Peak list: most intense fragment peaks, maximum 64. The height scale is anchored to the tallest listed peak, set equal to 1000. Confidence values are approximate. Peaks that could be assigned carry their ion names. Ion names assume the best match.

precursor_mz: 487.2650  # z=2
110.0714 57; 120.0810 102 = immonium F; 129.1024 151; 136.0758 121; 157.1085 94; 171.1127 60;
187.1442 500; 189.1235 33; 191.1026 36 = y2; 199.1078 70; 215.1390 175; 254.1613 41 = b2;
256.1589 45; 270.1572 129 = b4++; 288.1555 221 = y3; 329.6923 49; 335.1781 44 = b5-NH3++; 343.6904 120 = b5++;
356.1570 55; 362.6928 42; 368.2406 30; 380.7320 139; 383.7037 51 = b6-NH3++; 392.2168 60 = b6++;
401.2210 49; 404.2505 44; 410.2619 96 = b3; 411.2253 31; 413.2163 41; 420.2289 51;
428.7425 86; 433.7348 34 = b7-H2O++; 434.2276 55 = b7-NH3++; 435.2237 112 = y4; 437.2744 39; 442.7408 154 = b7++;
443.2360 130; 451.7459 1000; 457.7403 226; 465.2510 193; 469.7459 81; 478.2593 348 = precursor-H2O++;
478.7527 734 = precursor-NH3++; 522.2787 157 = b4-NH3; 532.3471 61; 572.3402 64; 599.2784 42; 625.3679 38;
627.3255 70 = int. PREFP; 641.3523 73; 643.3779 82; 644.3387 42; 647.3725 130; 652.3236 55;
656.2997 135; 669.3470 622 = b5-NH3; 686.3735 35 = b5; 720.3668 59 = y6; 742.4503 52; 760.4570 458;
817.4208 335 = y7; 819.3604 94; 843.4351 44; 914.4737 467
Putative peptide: RPREFPTA
Confidence: high
Also possible: none
Monoisotopic mass: 972.5141 Da; Precursor mass error: +1.4 ppm; Share of listed intensity explained: 40%; Cleavages seen: 7 of 7; Observed mass: 972.515 Da

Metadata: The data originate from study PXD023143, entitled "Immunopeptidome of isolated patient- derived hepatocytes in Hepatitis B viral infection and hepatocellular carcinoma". Organism: Homo sapiens. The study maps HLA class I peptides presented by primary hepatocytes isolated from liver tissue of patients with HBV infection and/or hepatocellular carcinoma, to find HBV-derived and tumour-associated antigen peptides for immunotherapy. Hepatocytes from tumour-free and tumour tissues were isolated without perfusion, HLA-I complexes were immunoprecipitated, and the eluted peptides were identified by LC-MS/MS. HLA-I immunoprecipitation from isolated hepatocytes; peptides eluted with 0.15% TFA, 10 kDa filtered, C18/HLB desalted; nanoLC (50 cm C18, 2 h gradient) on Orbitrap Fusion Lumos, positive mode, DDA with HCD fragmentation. Experimental condition: extract: HLA-I bound peptides (immunoprecipitation). The spectra come from peptides that were not subjected to protease digestion. Spectra from Orbitrap Fusion Lumos, fragmentation method HCD.